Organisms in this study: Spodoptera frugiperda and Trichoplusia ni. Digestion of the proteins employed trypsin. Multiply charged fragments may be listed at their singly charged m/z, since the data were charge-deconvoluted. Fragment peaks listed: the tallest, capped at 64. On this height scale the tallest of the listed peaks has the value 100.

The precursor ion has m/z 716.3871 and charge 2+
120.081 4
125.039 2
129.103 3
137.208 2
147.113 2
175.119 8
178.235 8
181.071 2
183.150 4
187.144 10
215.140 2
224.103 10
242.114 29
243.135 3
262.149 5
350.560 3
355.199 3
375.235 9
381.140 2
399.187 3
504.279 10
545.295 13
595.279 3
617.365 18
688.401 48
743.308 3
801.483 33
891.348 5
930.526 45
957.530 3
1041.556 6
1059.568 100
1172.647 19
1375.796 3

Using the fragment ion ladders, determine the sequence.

Converting the precursor at m/z 716.3871 (2+) to neutral mass gives 1430.760 Da.

Stepping through the y ions from the C-terminus, beginning from water plus a proton (19.018):
y1 175.119: +156.101 = R
y2 262.149: +87.030 = S
y3 375.235: +113.086 = L/I
y4 504.279: +129.044 = E
y5 617.365: +113.086 = L/I
y6 688.401: +71.036 = A
y7 801.483: +113.082 = L/I
y8 930.526: +129.043 = E
y9 1059.568: +129.042 = E
y10 1172.647: +113.079 = L/I
Gap between the last y ion and the whole peptide (MH+): 259.12 = a gap (could be K + M, in either order)

From these steps alone: <gap 259.12>LEELALELSR. Any L could be I.

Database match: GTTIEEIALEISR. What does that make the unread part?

GTT accounts for the 259.12 gap (calc. 259.117).
Its calculated mass is 1430.762 Da, and the precursor gives 1430.760.

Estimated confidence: 0.99
Peak annotations:
- y(1), 175.119
- TI-28 internal, 187.144
- TI internal, 215.140
- b(3)-18, 242.114
- IE internal, 243.135
- y(2), 262.149
- b(4)-18, 355.199
- y(3), 375.235
- y(4), 504.279
- y(5), 617.365
- y(6), 688.401
- y(7), 801.483
- y(8), 930.526
- y(9)-18, 1041.556
- y(9), 1059.568
- y(10), 1172.647